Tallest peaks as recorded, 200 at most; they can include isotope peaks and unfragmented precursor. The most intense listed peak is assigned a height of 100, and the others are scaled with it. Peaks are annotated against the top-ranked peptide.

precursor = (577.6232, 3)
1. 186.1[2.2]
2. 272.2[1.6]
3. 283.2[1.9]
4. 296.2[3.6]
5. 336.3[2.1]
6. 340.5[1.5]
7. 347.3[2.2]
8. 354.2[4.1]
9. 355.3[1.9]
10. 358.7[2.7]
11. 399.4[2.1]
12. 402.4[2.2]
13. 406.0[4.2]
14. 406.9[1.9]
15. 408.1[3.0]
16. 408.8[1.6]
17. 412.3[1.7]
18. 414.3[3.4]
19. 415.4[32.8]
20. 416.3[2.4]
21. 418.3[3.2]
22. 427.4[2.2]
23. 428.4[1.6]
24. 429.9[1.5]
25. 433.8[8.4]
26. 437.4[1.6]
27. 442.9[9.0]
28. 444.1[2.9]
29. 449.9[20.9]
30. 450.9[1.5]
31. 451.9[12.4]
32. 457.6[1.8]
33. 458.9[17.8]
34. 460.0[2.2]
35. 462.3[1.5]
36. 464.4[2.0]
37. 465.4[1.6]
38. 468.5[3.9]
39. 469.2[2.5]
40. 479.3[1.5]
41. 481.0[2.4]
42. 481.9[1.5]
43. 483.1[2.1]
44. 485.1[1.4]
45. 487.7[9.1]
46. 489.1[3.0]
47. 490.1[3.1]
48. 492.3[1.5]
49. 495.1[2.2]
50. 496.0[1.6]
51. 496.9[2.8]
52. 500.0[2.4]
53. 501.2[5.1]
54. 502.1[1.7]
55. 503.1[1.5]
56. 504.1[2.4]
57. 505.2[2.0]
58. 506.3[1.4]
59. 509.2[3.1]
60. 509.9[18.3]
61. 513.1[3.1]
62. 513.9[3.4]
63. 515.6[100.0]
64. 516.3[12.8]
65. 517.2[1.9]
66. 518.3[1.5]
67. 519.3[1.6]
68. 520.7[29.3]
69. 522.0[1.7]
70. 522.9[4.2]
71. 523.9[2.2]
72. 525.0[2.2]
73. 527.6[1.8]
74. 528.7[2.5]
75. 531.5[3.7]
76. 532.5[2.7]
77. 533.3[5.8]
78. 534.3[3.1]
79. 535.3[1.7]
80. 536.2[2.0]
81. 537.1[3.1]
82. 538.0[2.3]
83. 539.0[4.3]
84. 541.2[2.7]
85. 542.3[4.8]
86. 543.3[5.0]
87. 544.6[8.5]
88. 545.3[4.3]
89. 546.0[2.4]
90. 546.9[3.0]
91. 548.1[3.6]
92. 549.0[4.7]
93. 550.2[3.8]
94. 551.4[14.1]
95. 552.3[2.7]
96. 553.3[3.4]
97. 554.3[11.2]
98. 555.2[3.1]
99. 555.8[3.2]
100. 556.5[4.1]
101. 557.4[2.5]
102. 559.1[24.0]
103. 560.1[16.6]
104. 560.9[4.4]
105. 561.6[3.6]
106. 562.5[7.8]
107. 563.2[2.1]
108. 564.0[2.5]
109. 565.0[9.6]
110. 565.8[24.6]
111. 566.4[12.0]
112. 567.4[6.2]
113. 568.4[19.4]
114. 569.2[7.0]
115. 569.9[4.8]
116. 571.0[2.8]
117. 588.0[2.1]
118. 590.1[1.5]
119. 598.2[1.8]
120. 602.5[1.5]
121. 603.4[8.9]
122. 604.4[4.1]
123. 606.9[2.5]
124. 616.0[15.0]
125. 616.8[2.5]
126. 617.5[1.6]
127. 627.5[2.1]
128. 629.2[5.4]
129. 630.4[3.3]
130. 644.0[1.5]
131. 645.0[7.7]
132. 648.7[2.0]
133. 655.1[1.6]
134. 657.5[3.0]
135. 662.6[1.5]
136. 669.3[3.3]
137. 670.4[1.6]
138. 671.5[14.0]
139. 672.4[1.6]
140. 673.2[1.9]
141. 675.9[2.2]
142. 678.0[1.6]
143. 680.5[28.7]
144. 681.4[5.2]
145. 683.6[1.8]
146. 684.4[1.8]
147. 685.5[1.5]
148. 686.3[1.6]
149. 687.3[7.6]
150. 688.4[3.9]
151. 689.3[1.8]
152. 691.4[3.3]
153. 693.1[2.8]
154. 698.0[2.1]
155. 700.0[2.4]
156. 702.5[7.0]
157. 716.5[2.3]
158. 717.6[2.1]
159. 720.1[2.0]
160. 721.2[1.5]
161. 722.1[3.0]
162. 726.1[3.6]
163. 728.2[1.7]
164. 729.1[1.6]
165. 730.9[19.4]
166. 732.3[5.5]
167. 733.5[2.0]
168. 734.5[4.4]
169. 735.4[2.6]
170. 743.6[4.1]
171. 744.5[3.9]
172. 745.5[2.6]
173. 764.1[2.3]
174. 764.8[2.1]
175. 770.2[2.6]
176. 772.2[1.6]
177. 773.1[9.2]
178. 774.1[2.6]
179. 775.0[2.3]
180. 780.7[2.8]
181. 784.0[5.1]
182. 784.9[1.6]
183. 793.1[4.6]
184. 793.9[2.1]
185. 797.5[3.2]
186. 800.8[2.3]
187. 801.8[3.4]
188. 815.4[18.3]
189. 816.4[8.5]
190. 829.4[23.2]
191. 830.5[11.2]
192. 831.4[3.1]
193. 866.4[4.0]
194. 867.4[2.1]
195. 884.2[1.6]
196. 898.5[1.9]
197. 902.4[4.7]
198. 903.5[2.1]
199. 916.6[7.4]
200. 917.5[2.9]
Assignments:
ion	m/z
y15^3+	515.6
y8^2+	415.4
y13^2+	680.5
y8	829.4
y9-H2O^2+	449.9
b8	815.4
y9^2+	458.9
y12^2+	616.0
y13-H2O^2+	671.5
b9^2+	451.9
y16^3+	554.3
b11^2+	565.0
y15^2+	773.1
b9-H2O^2+	442.9
y6	603.4
b8 isotope	816.4
b7	687.3
y9	916.6
b9	902.4
y6 isotope	604.4
b7 isotope	688.4
y4	418.3
y9 isotope	917.5
b9 isotope	903.5
ID: ADGKEGEKSPENAATVK [99%]
Chemical formula: C71H119N21O29 | Calculated monoisotopic mass: 1729.8483 Da | Precursor neutral mass: 1729.848 Da | Order not fixed by the main ion series: G3-K4, G6-E7, P10-E11, N12-A13, A14-K17

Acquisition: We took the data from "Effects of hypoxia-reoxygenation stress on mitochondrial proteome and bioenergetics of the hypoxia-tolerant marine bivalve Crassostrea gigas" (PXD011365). Sampled organism(s): Magallana gigas. The sample: material: gill mitochondria; extract: phosphoprotein-enriched mitochondrial proteins. The protease here was trypsin. MS2 resolution: low (0.5 m/z tolerance).